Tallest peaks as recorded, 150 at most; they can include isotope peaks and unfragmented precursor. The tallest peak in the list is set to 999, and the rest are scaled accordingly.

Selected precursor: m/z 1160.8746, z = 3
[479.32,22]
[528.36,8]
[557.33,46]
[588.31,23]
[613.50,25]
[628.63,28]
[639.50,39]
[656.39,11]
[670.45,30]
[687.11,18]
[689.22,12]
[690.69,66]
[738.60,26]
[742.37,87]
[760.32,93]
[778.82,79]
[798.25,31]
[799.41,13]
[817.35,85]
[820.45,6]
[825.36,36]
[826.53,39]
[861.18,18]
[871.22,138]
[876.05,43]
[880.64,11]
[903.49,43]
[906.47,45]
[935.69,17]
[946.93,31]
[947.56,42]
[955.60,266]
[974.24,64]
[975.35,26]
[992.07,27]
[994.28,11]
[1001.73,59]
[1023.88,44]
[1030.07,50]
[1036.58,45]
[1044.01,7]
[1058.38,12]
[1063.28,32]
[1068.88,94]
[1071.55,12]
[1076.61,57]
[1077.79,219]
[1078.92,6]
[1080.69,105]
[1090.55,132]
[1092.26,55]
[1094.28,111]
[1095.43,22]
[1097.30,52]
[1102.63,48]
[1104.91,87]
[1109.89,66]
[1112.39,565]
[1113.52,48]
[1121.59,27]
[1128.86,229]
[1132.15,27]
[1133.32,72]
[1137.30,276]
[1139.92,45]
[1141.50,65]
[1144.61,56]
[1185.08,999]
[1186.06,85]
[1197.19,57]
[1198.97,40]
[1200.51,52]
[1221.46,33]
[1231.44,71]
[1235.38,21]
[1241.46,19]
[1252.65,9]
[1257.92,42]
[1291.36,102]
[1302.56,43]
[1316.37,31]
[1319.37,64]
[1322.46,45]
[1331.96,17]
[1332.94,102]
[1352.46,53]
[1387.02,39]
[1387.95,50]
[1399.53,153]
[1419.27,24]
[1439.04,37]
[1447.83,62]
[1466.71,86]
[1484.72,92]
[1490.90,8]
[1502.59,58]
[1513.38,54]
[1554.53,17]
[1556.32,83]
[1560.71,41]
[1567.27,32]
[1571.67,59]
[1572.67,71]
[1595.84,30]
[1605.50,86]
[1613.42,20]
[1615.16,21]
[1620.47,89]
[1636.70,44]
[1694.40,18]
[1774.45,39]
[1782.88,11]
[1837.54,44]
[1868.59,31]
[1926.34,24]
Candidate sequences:
#1 MASTSAGPNPVVSPFQPAQGPSGYC[+57.0215]MTATPTQSR: 90%
Precursor mass error: +3.2 ppm | Share of listed intensity explained: 38% | Backbone bonds with an ion: 9 of 33 | Protein's organism: Mus musculus
Peak assignments: 588.31 is y5 | 742.37 is y7-H2O | 760.32 is y7 | 817.35 is b9 | 871.22 is y16++ | 955.60 is y18++ | 1094.28 is b12-H2O | 1112.39 is b12 | 1113.52 is b12 iso1 | 1141.50 is y21++ | 1185.08 is y22++ | 1332.94 is y25++ | 1466.71 is y28++ | 1556.32 is y14 | 1571.67 is b16 | 1572.67 is b16 iso1

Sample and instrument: Taxon: Mus musculus. The sample: run type: fraction series; material: testis; extract: phosphopeptides, SCX-IMAC enrichment; fraction: 5. The proteins had been digested by trypsin. Fragmentation: CID; instrument: LTQ Orbitrap. Fragment masses are of low resolution, good to about 0.5 m/z.